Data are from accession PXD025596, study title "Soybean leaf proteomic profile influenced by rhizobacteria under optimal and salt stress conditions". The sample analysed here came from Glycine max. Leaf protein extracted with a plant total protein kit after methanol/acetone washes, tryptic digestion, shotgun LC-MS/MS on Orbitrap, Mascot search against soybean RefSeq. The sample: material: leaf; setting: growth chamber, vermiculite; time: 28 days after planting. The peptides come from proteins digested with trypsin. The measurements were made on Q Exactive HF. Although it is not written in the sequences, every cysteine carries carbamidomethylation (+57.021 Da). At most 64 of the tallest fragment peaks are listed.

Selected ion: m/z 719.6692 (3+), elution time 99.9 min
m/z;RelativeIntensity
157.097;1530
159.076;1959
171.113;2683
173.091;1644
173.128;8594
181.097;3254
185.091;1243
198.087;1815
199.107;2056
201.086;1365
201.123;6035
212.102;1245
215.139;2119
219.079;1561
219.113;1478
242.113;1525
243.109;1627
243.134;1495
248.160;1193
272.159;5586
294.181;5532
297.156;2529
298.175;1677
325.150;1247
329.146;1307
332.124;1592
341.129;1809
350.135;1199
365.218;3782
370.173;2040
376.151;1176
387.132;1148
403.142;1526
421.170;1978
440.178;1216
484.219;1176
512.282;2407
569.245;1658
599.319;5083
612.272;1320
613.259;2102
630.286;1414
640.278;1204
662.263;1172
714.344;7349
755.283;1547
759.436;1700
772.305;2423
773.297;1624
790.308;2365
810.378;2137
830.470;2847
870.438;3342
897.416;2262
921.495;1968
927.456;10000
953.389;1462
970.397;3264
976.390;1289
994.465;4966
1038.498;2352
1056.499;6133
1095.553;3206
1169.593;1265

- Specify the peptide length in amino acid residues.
  It contains 21 residues.

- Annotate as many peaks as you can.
  internal GV (157.10), b2+ (159.08), internal PT-CO (171.11), internal TA (173.09), internal PT-H2O (181.10), b3-H2O+ (198.09), internal PT (199.11), internal TI (215.14), internal FA (219.11), internal NQ (243.11), internal IE (243.13), y2+ (294.18), internal GGVD (329.15), internal DSF-H2O (332.12), internal DSF (350.14), y3+ (365.22), b5-H2O+ (370.17), internal NQC (403.14), internal DSFA (421.17), b6-H2O+ (484.22), y4+ (512.28), y5+ (599.32), b7-H2O+ (612.27), b7-NH3+ (613.26), b7+ (630.29), y6+ (714.34), b8-H2O+ (772.31), b8-NH3+ (773.30), b8+ (790.31), y8+ (870.44), y9+ (927.46), b10-H2O+ (970.40), y10-H2O+ (1038.50), y10+ (1056.50), y11+ (1169.59)

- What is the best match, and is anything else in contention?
  GTGTANQCPTIEGGVDSFAFK
Conf.: 99%